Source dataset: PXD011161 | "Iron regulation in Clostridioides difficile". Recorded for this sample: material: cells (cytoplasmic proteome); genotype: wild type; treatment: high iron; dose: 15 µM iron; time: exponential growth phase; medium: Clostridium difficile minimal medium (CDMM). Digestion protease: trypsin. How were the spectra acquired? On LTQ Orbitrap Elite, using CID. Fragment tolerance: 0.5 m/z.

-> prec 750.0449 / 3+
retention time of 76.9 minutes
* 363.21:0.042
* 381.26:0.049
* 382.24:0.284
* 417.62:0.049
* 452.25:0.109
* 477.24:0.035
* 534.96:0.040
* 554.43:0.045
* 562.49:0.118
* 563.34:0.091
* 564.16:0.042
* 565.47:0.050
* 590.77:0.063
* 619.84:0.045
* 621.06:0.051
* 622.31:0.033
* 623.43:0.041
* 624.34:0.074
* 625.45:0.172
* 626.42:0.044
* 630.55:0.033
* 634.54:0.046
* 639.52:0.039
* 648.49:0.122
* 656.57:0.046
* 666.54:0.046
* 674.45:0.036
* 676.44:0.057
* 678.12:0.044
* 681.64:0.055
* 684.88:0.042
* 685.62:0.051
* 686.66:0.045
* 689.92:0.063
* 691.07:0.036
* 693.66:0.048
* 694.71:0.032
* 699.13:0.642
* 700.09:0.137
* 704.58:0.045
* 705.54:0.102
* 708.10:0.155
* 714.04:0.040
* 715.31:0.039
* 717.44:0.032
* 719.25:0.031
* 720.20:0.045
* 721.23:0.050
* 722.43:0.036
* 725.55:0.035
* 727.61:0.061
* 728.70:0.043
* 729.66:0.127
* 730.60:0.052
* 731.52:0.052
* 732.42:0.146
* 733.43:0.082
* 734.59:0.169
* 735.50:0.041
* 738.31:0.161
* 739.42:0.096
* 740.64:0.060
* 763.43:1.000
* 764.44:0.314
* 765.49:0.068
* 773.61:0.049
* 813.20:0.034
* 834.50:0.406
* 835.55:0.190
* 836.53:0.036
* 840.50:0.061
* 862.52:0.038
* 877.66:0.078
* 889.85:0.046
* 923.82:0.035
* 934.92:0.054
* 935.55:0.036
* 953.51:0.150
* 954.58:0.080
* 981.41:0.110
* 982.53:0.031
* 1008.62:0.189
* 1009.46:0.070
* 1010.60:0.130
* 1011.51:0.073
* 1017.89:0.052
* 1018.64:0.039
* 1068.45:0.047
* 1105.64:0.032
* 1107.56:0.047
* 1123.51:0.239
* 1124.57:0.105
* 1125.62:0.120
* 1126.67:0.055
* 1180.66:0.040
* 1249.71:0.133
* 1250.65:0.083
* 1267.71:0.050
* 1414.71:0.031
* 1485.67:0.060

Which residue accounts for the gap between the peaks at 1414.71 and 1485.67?
gap=70.96; residue=alanine (A); residue mass=71.04

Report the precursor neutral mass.
Take the m/z, subtract 1.00728, multiply what remains by 3, and you get 2247.113 Da.

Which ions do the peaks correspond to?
{"y7": 763.43, "b13-H2O^2": 699.13, "y8": 834.50, "y7+i": 764.44, "y7^2": 382.24, "b10": 1123.51, "y8+i": 835.55, "b12-H2O^2": 625.45, "b14-H2O^2": 734.59, "b13^2": 708.10, "b8": 953.51, "b12-H2O": 1249.71, "b9": 1010.60, "y13^2": 648.49, "y11": 1125.62, "b10^2": 562.49, "y9": 981.41, "y4": 452.25, "b10+i": 1124.57, "b12-H2O+i": 1250.65, "b8+i": 954.58, "b5": 624.34, "b9+i": 1011.51, "b7": 840.50, "b14": 1485.67, "y11+i": 1126.67, "y5": 565.47, "b12": 1267.71, "y3": 381.26, "y12^2": 619.84, "y3-H2O": 363.21, "y10^2": 534.96, "b11": 1180.66, "b4": 477.24, "b10-H2O": 1105.64, "b13": 1414.71}

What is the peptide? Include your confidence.
ITDFFDTLGIGSFAPTIAM[+15.9949]SK [very strong]

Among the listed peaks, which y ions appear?
y3, y4, y5, y7, y8, y9, y10, y11, y12 and y13.

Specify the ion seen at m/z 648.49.
Assignment for m/z 648.49: y13^2, i.e. the last 13 residues (GIGSFAPTIAMSK), charge 2+.

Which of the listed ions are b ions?
b4, b5, b7, b8, b9, b10, b11, b12, b13 and b14.

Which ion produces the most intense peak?
m/z 763.43 is y7: the last 7 residues (PTIAMSK), charge 1+.